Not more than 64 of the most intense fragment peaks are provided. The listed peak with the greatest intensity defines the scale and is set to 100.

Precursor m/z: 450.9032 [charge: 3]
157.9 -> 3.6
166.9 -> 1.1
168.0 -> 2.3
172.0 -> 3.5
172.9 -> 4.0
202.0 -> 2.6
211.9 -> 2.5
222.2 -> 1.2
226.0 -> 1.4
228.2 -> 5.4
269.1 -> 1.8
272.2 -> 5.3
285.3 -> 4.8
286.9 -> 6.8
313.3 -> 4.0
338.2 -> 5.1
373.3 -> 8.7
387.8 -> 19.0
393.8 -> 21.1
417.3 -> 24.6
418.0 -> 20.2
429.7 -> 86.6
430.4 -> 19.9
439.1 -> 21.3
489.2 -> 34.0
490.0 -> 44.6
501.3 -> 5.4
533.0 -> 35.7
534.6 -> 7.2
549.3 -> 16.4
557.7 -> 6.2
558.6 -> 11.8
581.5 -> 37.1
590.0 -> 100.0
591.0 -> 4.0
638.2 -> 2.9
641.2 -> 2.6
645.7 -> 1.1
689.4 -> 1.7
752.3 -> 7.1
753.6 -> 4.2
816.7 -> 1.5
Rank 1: ATNSPKPHM(+15.99)VPR
Reliability: high
Molecular formula: C57H95N19O17S; Calculated mass: 1349.6874 Da; Precursor error: +0.3 ppm; Matched intensity: 45%; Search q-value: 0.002; Protein match: Ankyrin repeat domain-containing protein 17 (ANKRD17, O75179); Protein positions: 1937-1948; Taxon: Homo sapiens; Neutral mass: 1349.688 Da; Order not shown by the fragments: A1-T2, P5-K6, P7-H8, M9-V10, P11-R12
Peak identities: 157.9 -> y1-NH3, 172.9 -> b2, 272.2 -> y2, 286.9 -> b3, 387.8 -> y10-H2O(3+) or y10-NH3(3+), 393.8 -> y10(3+), 417.3 -> b8(2+), 489.2 -> y8(2+), 501.3 -> y4-NH3, 533.0 -> y9(2+), 590.0 -> y10(2+), 638.2 -> y5-NH3, 752.3 -> y6

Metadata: Organism(s): Homo sapiens. Sample conditions: strain: MCF-7; material: cells; extract: immunoprecipitate, in-gel trypsin digest. Proteolytic enzyme: trypsin. MS2 resolution: low (0.5 m/z tolerance).